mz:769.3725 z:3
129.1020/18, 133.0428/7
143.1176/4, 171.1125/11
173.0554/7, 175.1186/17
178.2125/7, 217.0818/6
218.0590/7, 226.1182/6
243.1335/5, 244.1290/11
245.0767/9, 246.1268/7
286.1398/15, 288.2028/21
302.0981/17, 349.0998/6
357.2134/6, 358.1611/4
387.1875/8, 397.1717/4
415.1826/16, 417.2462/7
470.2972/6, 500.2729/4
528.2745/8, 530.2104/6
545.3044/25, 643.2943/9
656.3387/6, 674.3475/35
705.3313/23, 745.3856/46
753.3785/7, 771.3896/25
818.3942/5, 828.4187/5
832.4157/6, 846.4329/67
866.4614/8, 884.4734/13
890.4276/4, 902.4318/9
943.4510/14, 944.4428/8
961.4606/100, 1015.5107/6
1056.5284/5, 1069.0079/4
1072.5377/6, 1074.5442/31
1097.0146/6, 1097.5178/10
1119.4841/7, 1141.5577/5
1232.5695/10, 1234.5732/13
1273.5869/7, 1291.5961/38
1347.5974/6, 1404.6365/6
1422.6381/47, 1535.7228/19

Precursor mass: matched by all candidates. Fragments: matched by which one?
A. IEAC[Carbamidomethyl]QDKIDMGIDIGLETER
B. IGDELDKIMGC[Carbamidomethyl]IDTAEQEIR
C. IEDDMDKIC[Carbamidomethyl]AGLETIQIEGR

The answer is B. The number of matched b and y ions is 3 for A, 24 for B and 4 for C.

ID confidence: 0.99
Ion assignments:
- Imm-C(cam), 133.0428
- a2, 143.1176
- b2, 171.1125
- internal GD, 173.0554
- y1, 175.1186
- internal DT, 217.0818
- internal GC[Carbamidomethyl], 218.0590
- internal EL, 243.1335
- internal DK, 244.1290
- internal DE, 245.0767
- b3, 286.1398
- y2, 288.2028
- internal GDE, 302.0981
- internal MGC[Carbamidomethyl], 349.0998
- internal LDK, 357.2134
- internal DEL, 358.1611
- a4, 387.1875
- b4-H2O, 397.1717
- b4, 415.1826
- y3, 417.2462
- internal LDKI, 470.2972
- y4, 545.3044
- b6, 643.2943
- y5-H2O, 656.3387
- y5, 674.3475
- y6, 745.3856
- b7-H2O, 753.3785
- b7, 771.3896
- y7-H2O, 828.4187
- y14^2+, 832.4157
- y7, 846.4329
- b8-H2O, 866.4614
- b8, 884.4734
- y8-H2O, 943.4510
- y8-H2O iso1, 944.4428
- y8, 961.4606
- b9, 1015.5107
- y9-H2O, 1056.5284
- b10, 1072.5377
- y9, 1074.5442
- y19^2+, 1097.0146
- y19^2+ iso1, 1097.5178
- b11, 1232.5695
- y10, 1234.5732
- y11-H2O, 1273.5869
- y11, 1291.5961
- y12-H2O, 1404.6365
- y12, 1422.6381
- y13, 1535.7228